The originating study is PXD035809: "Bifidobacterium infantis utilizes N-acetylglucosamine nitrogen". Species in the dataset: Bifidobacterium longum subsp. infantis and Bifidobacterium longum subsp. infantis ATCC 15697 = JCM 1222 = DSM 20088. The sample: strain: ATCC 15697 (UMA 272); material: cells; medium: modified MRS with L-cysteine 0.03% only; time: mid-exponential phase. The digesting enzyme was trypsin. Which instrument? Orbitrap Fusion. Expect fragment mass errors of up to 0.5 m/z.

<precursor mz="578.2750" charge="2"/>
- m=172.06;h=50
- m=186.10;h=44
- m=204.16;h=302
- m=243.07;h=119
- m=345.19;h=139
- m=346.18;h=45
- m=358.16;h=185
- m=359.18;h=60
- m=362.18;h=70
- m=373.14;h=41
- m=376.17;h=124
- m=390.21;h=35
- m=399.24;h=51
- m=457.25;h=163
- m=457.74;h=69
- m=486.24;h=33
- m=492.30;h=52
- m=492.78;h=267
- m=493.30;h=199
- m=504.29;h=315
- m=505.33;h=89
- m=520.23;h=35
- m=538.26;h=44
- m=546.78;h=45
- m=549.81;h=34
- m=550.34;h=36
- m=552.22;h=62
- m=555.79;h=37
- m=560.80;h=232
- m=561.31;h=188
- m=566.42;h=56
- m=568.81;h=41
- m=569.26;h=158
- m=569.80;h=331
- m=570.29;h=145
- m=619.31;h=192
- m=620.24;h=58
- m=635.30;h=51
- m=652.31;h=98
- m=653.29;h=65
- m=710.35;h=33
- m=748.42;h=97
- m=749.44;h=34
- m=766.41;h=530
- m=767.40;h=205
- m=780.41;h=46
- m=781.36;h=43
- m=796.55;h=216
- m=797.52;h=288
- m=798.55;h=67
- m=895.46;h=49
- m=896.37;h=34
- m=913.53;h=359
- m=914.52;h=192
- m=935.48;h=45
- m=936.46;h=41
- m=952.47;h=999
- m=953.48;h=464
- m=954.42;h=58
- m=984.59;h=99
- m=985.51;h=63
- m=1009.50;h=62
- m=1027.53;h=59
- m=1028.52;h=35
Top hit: GNAFFDKGDGK (99%)
Formula: C51H74N14O17 | Precursor mass error: -0.2 ppm | Bonds covered: 9 of 10 | Source protein: Galactose-1-phosphate uridylyltransferase (Blon_2063, B7GUI1) | Position in protein: 331-341 | Measured neutral mass: 1154.535 Da | Order not shown by the fragments: G8-D9
Annotated peaks:
204.16 y2
376.17 y4
504.29 y5
619.31 y6
766.41 y7
913.53 y8
457.25 y8++
984.59 y9
492.78 y9++
549.81 y10++
172.06 b2
243.07 b3
390.21 b4
652.31 b6
780.41 b7
952.47 b9
1009.50 b10
186.10 y2-H2O
358.16 y4-H2O
486.24 y5-H2O
748.42 y7-H2O
895.46 y8-H2O
373.14 b4-NH3
520.23 b5-NH3
635.30 b6-NH3
935.48 b9-NH3
362.18 a4
569.26 precursor-H2O++
505.33 y5 isotope
620.24 y6 isotope
767.40 y7 isotope
914.52 y8 isotope
953.48 b9 isotope
985.51 y9 isotope